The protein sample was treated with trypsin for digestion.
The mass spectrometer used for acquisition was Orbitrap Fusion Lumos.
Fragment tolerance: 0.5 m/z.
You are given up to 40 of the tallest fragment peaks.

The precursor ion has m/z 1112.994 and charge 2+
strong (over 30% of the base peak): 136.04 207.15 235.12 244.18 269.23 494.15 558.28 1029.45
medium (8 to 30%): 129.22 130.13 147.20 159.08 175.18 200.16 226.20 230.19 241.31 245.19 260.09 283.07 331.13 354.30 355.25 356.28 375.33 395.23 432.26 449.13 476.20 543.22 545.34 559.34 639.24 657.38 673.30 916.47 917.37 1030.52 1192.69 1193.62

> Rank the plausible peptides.
YASGDYFTQYLQDDWQPK
Confidence: 99%

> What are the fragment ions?
y1 147.20
y2 244.18
y4 558.28
y5 673.30
y7 916.47
y8 1029.45
y9 1192.69
b2 235.12
b5 494.15
b6 657.38
y2-18 226.20
y3-18 354.30
y3-17 355.25
b5-18 476.20
b6-18 639.24
a2 207.15
Imm-W 159.08
y4 M+1 559.34
y8 M+1 1030.52

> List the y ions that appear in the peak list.
y1, y2, y4, y5, y7, y8 and y9.

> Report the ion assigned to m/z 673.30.
It is y5 at m/z 673.30: the last 5 residues (DWQPK), charge 1+.

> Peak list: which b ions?
b2, b5 and b6.